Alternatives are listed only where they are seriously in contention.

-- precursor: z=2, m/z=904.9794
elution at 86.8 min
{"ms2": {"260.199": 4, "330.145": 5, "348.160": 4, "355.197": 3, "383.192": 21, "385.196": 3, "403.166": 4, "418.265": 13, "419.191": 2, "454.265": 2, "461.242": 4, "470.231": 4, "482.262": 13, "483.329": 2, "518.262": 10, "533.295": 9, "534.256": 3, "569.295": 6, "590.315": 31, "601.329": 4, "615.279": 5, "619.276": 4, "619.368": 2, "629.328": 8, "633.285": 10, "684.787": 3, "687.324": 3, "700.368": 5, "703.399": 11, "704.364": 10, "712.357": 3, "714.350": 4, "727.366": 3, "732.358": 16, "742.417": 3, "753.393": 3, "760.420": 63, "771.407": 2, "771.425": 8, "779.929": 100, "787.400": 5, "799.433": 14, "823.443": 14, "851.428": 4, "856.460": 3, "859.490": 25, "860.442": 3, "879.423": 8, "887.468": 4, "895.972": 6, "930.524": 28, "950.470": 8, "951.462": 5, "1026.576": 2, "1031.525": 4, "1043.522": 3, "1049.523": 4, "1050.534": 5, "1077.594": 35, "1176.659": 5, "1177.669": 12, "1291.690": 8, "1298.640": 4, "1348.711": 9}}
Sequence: YSPLGDVFAVGLGN[+0.9840]GTIK (confidence 99%)
Mods: deamidation on N14
Formula: C83H129N19O26
Calculated monoisotopic mass: 1807.9356 Da
Intensity explained: 82%
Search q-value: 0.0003
Neutral mass: 1807.944 Da
Residues the ladder does not order: G15-T16, I17-K18
What each peak is: y2 260.199, b3-H2O 330.145, b3 348.160, int(SPLG) 355.197, int(PLGD) 383.192, y4 418.265, int(GDVF) 419.191, b4 461.242, int(PLGDV) 482.262, b5 518.262, y5 533.295, y6 590.315, b6-H2O 615.279, int(PLGDVF) 629.328, b6 633.285, y7 703.399, a7 704.364, b7-H2O 714.350, b7 732.358, y8-H2O 742.417, y8 760.420, y16-NH3²⁺ 771.407, y16²⁺ 779.929, y17²⁺ 823.443, a8 851.428, y9 859.490, b8 879.423, precursor-H2O²⁺ 895.972, y10 930.524, b9 950.470, b10-H2O 1031.525, b10 1049.523, b10 isotope 1050.534, y11 1077.594, y12 1176.659, y13 1291.690, y14 1348.711

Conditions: Material from Adineta vaga was analysed. Conditions of this sample: material: whole animal soluble protein extract. The protease used was trypsin. Acquisition instrument: timsTOF Pro.